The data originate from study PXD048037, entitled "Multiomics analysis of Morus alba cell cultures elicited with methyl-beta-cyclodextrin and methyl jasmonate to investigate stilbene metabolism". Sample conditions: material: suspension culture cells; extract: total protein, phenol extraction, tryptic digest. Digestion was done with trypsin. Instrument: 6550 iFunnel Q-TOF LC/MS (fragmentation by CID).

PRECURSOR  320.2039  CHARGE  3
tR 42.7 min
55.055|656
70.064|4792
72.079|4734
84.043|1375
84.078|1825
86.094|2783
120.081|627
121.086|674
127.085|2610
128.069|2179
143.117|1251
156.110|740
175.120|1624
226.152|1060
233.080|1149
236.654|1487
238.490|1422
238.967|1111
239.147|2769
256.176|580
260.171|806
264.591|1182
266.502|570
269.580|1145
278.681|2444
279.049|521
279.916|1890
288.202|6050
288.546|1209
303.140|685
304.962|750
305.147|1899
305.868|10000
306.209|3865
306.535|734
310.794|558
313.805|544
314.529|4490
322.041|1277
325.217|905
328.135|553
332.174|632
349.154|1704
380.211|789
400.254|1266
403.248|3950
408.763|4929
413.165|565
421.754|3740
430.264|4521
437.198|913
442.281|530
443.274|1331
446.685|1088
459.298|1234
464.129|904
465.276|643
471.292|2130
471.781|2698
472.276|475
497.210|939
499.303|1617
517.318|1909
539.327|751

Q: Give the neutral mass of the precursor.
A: M = (m/z − 1.00728) × 3 = 957.590 Da.

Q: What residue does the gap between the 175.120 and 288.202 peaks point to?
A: The gap is 113.082, which matches leucine or isoleucine (L/I), residue mass 113.084.

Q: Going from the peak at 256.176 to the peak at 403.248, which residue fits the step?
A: It works out to 147.072, which fits phenylalanine (F) (residue mass 147.068).

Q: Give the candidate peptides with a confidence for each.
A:
#1 VRFPK(carb)IR (0.90)

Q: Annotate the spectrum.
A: y1 (175.12) | y2 (288.20) | y3 (459.30) | y4^2 (278.68) | y6^2 (430.26) | b2 (256.18) | b3 (403.25) | y3-NH3 (442.28) | y4-NH3 (539.33) | y6-NH3^2 (421.75) | b2-NH3 (239.15) | b2-NH3^2 (120.08) | prec-NH3^3 (314.53) | immonium P (70.06) | immonium V (72.08) | immonium L/I (86.09)

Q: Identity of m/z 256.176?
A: m/z 256.176 corresponds to b2, i.e. the first 2 residues (VR), charge 1+.